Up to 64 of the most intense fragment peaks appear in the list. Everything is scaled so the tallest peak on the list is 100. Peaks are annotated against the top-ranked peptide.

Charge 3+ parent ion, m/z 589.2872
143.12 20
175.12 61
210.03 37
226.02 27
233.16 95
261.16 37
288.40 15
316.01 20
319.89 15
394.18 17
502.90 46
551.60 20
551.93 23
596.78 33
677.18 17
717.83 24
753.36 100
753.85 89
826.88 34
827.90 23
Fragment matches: 175.12: y1 +R | 596.78: y9++ | 717.83: y11++ +QN | 753.36: y12++ +A | 826.88: y13++ +F | 551.60: y13+++ | 261.16: b2 +LF | 233.16: a2 | 551.93: y13+++ 13C
Likeliest peptide: LFAQNHND[+57.0215]RHSVDR (0.10); else LFAQNHNDRHSVD[+57.0215]R (0.10); else LFAQNH[+57.0215]NDRHSVDR (0.05); else LFAQNHNDRH[+57.0215]SVDR (0.05)

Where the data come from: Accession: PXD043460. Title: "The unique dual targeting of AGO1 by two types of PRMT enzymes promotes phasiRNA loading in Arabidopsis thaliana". Organism: Arabidopsis thaliana. The study examines arginine methylation of the Arabidopsis silencing effector AGO1 and the PRMT enzymes responsible. An AGO1 protein band excised from SDS-PAGE was digested and analysed by LC-MS/MS to map symmetric and asymmetric arginine dimethylation sites. Sample details: extract: in-gel trypsin digest. Cleavage enzyme: trypsin. Instrument used: Q Exactive.